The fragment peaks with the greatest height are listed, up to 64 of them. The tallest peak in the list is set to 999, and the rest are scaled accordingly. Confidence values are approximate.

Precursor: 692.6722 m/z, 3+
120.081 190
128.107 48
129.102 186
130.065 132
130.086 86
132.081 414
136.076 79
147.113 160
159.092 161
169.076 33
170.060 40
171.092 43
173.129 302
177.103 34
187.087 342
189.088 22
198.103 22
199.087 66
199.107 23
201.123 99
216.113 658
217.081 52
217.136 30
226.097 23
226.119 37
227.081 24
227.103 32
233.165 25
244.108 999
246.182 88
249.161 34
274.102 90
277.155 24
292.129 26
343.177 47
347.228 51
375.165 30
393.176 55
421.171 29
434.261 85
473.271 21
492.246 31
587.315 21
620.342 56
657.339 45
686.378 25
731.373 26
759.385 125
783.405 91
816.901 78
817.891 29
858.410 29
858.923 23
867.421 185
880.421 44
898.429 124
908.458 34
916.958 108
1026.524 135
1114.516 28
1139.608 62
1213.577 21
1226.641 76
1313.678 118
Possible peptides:
1. GWVTDGFSSLKDYWSTVK: 0.98
Modifications: none
Calculated mass: 2075.0000 Da
Precursor error: -2.5 ppm
Matched intensity: 73%
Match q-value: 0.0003
Source protein: Apolipoprotein C-III (APOC3, P02656)
Position in protein: 61-78
Taxon: Homo sapiens
Observed mass: 2074.995 Da
Fragment assignments: b2 at 244.11; a2 at 216.11; internal VT-CO at 173.13; F immonium at 120.08; y1-H2O at 129.10; y15++ at 867.42; W immonium at 159.09; y1 at 147.11; y8 at 1026.52; y13++ at 759.39; y7 at 898.43; y11 at 1313.68; y16++ at 916.96; internal VT at 201.12; y6 at 783.41; internal TDG at 274.10; y2 at 246.18; y1-NH3 at 130.09; y4 at 434.26; Y immonium at 136.08; y14++ at 816.90; y10 at 1226.64; y9 at 1139.61; y5 at 620.34; internal TD at 217.08; y3 at 347.23; b3 at 343.18; y11++ at 657.34; y7-H2O at 880.42; internal WST at 375.17; y15-H2O++ at 858.41; internal TDGF at 421.17; internal GFS at 292.13; b2-H2O at 226.10; internal ST at 189.09

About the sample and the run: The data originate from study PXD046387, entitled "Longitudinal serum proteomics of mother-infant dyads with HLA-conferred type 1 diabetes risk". Material from Homo sapiens was analysed. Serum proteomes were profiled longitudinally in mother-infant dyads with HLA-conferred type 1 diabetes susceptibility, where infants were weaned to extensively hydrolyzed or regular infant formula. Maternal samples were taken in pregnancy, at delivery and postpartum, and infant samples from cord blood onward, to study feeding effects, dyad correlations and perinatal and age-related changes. Conditions of this sample: material: cord blood serum; clinical group: HLA-conferred type 1 diabetes risk; time: birth. Enzyme used for proteolysis: trypsin. The measurements used Q Exactive HF as the mass spectrometer and HCD for fragmentation.